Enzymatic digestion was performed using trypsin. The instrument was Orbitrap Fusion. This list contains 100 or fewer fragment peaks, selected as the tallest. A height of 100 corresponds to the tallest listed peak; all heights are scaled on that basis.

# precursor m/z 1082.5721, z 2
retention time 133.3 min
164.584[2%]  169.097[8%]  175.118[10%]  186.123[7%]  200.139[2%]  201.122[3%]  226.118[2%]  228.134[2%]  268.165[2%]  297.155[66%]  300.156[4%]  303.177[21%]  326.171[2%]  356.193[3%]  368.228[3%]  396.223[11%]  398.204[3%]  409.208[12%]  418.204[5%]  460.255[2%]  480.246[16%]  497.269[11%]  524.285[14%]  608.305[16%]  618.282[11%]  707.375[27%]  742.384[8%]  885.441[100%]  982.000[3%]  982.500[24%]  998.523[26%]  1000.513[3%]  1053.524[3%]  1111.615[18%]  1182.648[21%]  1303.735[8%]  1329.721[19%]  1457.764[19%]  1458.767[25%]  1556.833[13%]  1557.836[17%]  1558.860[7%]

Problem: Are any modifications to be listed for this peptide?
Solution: Yes. Mods: cyclisation to pyroglutamate on the N-terminus.

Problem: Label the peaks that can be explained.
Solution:
| m/z | ion |
|---|---|
| 169.097 | internal PA |
| 175.118 | y1 |
| 200.139 | internal QV-CO |
| 201.122 | internal VT |
| 228.134 | internal QV |
| 268.165 | internal PAV |
| 297.155 | internal PAQ |
| 300.156 | internal VAE |
| 303.177 | y3 |
| 356.193 | internal QVQ |
| 396.223 | internal PAQV |
| 398.204 | internal TPAQ |
| 409.208 | b4 |
| 418.204 | y4 |
| 460.255 | internal QFAL |
| 480.246 | b5 |
| 524.285 | internal PAQVQ |
| 608.305 | b6 |
| 618.282 | y6 |
| 707.375 | b7 |
| 885.441 | y9 |
| 982.500 | b9 |
| 998.523 | y10 |
| 1053.524 | b10 |
| 1111.615 | y11 |
| 1182.648 | y12 |
| 1329.721 | y13 |
| 1457.764 | y14 |
| 1458.767 | y14 isotope |
| 1556.833 | y15 |
| 1557.836 | y15 isotope |

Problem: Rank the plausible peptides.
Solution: [Gln->pyro-Glu]-QVTPAQVQFALLPAVAEDAGR
Conf.: confident